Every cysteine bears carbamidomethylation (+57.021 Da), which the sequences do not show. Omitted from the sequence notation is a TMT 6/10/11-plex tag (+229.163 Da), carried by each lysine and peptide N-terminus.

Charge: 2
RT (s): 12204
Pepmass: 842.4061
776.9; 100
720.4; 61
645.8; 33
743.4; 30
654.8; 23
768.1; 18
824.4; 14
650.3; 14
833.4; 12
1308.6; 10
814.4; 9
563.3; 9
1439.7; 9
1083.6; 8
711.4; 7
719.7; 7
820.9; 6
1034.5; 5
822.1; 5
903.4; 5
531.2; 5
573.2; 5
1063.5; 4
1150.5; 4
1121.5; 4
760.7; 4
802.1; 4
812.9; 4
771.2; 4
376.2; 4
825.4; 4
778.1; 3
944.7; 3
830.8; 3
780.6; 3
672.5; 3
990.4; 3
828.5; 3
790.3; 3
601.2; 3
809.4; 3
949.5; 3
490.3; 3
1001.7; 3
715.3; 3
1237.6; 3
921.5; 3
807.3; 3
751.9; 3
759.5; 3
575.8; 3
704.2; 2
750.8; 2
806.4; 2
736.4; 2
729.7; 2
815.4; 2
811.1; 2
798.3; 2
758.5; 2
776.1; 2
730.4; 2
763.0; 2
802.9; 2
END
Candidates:
1. GFESPSDNSSAMLL	probable
Molecular formula: C69[13C]4H115N16[15N]O26S | Share of listed intensity explained: 16% | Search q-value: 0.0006 | Neutral mass: 1682.798 Da | Termini: one end was not made by the enzyme | Residues whose order the peaks leave open: G1-E3, P5-D7
Ions assigned: 650.3 = b4, 833.4 = p-H2O(2+), 1308.6 = b11, 563.3 = b3, 1439.7 = b12, 1034.5 = y10, 1063.5 = b8, 1150.5 = b9, 1121.5 = y11, 376.2 = y3, 949.5 = b7, 1237.6 = b10, 806.4 = a6

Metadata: Sample organism: Rattus norvegicus. The sample: strain: Han Wistar (RjHan:WI); time: 12 weeks on diet; diet: CDAA and CSAA animals mixed in one TMT plex. Proteolysis: trypsin. Measured on Orbitrap Fusion Lumos (CID). MS2 resolution: low (0.5 m/z tolerance).